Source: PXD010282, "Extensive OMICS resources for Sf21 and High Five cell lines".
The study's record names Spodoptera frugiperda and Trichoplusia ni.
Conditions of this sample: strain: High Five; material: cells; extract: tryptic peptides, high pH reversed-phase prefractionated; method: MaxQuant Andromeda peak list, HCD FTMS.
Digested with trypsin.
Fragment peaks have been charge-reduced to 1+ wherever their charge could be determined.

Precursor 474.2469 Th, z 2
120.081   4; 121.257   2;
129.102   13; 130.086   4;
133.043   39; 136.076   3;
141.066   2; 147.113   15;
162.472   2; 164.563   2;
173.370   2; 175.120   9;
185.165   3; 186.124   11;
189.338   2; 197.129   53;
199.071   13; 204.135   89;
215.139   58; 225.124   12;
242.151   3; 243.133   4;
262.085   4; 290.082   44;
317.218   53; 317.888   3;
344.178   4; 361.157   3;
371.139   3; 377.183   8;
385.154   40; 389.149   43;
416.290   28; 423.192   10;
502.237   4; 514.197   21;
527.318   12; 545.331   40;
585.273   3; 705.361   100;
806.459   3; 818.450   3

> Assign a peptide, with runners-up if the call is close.
ELC(cam)EVIGK (prob. 99%)

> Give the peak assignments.
ion	m/z
y1-H2O	129.102
y1-NH3	130.086
imm. C(cam)	133.043
y1	147.113
y2-H2O	186.124
y2	204.135
a2	215.139
b2-H2O	225.124
b2	243.133
internal-C(cam)E-CO	262.085
internal-C(cam)E	290.082
y3	317.218
y6-H2O++	344.178
internal-C(cam)EV-H2O	371.139
b3-H2O	385.154
internal-C(cam)EV	389.149
y4	416.290
internal-LC(cam)EV	502.237
b4-H2O	514.197
y5-H2O	527.318
y5	545.331
y6	705.361
y7	818.450

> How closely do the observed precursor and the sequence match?
The m/z should be 474.2470 in theory, so the error is -0.1 ppm.